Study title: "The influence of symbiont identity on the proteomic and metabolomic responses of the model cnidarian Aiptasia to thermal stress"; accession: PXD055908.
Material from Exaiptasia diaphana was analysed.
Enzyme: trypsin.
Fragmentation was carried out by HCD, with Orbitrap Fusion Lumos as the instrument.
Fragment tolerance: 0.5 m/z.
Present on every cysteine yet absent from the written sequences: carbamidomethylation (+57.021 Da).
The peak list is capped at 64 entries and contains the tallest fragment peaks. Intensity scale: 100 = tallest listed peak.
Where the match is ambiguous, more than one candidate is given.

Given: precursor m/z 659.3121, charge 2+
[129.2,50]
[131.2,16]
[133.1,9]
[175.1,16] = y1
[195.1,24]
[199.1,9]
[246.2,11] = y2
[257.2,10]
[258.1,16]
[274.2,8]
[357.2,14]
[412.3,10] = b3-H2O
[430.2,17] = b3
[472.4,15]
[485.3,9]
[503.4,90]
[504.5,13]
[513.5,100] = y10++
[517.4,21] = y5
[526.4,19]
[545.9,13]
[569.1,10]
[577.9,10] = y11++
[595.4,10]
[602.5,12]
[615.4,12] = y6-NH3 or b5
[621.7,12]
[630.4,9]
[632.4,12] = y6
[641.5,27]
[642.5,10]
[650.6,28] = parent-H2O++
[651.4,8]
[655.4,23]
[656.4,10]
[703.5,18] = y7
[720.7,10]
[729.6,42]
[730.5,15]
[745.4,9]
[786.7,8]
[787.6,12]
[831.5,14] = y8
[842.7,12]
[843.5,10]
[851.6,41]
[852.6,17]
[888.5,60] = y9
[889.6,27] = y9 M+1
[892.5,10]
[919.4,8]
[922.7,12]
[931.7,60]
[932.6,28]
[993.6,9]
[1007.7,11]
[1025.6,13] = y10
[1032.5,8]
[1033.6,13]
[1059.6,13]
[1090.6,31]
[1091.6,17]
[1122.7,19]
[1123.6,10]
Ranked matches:
#1 YEHGQADTLGAR (confident)
Modifications: none
Monoisotopic mass: 1316.6109 Da
Cleavages seen: 9 of 11
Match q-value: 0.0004
Precursor neutral mass: 1316.610 Da